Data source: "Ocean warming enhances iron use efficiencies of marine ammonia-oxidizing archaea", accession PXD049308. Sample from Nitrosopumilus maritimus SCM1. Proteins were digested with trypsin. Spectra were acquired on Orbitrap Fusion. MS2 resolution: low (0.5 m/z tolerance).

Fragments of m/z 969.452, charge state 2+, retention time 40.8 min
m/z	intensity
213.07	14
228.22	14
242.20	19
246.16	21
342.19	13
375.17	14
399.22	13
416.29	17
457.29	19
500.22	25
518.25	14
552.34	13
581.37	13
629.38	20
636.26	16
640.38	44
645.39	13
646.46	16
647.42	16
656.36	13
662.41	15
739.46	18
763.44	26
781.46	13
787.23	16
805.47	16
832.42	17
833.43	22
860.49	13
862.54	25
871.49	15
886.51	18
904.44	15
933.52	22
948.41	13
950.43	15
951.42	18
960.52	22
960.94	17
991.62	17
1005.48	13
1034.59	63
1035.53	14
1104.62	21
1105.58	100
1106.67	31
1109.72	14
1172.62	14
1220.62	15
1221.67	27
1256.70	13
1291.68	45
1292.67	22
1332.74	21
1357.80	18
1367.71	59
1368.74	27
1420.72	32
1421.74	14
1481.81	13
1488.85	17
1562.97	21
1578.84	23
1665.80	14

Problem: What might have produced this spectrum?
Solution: GSGASGTEWAGDVTMDAVVK (prob. 99%)

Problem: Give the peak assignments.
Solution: y11 = 1105.58, y10 = 1034.59, y12 = 1291.68, y13 = 1420.72, y11 13C = 1106.67, y7 = 763.44, b7-H2O = 500.22, y8 = 862.54, y15 = 1578.84, b9 or y16++ = 833.43, y12 13C = 1292.67, y2 = 246.16, b8-H2O = 629.38, b10-H2O = 886.51, y4 = 416.29, b8 = 647.42, a9 = 805.47, y12++ = 646.46, y6 = 662.41, b10 = 904.44, y13 13C = 1421.74, y10 13C = 1035.53, b7 = 518.25, y2-H2O = 228.22, y16 = 1665.80, b5-H2O = 342.19, y6-NH3 = 645.39, b6-H2O = 399.22

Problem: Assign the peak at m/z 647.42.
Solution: Identity of m/z 647.42: b8 - the first 8 residues (GSGASGTE), charge 1+.

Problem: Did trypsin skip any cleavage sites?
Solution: No.